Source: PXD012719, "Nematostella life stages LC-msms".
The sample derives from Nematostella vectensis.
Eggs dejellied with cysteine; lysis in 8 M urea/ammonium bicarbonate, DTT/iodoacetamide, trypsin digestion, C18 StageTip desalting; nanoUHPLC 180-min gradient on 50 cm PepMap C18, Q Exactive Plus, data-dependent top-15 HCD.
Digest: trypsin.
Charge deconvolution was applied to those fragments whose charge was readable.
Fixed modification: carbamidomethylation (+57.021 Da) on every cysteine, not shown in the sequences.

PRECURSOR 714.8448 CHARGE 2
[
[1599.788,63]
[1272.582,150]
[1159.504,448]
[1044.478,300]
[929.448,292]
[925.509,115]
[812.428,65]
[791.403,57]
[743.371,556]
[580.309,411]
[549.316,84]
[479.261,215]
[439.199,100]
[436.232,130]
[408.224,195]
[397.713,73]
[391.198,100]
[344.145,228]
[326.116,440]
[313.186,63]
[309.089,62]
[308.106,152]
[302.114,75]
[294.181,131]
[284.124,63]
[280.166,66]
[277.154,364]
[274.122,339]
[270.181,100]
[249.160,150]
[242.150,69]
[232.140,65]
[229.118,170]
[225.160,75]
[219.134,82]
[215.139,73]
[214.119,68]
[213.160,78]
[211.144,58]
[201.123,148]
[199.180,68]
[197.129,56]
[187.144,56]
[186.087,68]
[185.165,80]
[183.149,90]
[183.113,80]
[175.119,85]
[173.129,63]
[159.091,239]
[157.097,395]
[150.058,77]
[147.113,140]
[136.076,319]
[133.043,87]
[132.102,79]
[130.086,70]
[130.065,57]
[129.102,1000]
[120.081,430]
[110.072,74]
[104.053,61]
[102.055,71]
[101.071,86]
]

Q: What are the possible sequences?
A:
#1 GVLDDWYTANFK: 0.99

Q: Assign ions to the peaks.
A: 120.081 -> Imm-F | 129.102 -> a2 | 130.086 -> y1-NH3 | 136.076 -> Imm-Y | 147.113 -> y1 | 157.097 -> b2 | 159.091 -> Imm-W | 185.165 -> int(VL-CO) | 186.087 -> int(AN) | 201.123 -> int(LD-CO) | 213.160 -> int(VL) | 229.118 -> int(LD) | 270.181 -> b3 | 277.154 -> y2-NH3 | 294.181 -> y2 | 302.114 -> int(DW) | 344.145 -> int(LDD) | 391.198 -> y3-NH3 | 408.224 -> y3 | 479.261 -> y4 | 580.309 -> y5 | 743.371 -> y6 | 929.448 -> y7 | 1044.478 -> y8 | 1159.504 -> y9 | 1272.582 -> y10

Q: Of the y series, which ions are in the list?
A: y1, y2, y3, y4, y5, y6, y7, y8, y9 and y10.